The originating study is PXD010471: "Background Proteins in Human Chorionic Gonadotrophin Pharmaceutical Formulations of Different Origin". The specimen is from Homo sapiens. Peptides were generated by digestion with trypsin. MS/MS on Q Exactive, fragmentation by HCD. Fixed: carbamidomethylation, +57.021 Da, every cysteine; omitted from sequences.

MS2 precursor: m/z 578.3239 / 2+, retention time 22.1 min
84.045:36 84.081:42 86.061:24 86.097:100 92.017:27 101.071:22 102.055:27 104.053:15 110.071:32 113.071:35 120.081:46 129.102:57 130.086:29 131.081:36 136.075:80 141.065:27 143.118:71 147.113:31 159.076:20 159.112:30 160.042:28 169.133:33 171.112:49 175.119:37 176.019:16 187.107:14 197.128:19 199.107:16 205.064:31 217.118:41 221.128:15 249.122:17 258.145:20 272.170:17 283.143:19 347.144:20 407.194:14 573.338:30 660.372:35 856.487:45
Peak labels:
m/z 84.05: imm(E-H2O)
m/z 86.10: imm(L/I)
m/z 102.06: imm(E)
m/z 143.12: a2
m/z 171.11: b2
m/z 175.12: y1
m/z 573.34: y5
m/z 660.37: y6
m/z 856.49: y8
Sequence: GIEPVSPTSLR
ID confidence: 99%
Lower-ranked matches: nothing close
Modifications: none
Formula: C50H86N14O17
Calculated monoisotopic mass: 1154.6295 Da
Share of listed intensity explained: 33%
Backbone bonds with an ion: 5 of 10
Source protein: Vasorin (VASN, Q6EMK4)
Protein's organism: Homo sapiens
Termini: one end was not made by the enzyme